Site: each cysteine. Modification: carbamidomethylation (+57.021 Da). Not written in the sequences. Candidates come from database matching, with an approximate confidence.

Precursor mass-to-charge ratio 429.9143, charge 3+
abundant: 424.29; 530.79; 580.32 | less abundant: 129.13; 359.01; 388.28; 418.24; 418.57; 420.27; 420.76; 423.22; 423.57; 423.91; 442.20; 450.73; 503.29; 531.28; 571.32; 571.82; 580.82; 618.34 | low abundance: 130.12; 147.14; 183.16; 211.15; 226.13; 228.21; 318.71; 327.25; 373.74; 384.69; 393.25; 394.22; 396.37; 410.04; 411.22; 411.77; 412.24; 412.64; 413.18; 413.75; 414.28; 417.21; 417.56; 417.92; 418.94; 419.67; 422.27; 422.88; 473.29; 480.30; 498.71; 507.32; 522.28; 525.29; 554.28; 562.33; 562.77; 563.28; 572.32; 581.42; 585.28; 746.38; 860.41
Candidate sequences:
  KVTVNKDDIQK (firm, 99%)
Formula: C55H98N16O19 | Precursor error: +1.3 ppm | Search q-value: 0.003 | Observed mass: 1286.721 Da | Order taken from the database: none
Ions assigned: 147.14 [y1] | 388.28 [y3] | 503.29 [y4] | 618.34 [y5] | 746.38 [y6] | 373.74 [y6(2+)] | 860.41 [y7] | 480.30 [y8(2+)] | 530.79 [y9(2+)] | 580.32 [y10(2+)] | 393.25 [b7(2+)] | 450.73 [b8(2+)] | 507.32 [b9(2+)] | 211.15 [b2-NH3] | 424.29 [precursor-H2O(3+)]

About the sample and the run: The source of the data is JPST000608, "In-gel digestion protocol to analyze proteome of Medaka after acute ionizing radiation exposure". Chloroform/methanol/water homogenization, SDS-PAGE, each lane cut into 10 sections, in-gel DTT/iodoacetamide reduction-alkylation and trypsin digestion; nanoLC C18 PepMap 90 min gradient, Orbitrap Fusion, ion-trap CID MS2 top-speed. Enzyme used for proteolysis: trypsin. Expect fragment mass errors of up to 0.5 m/z.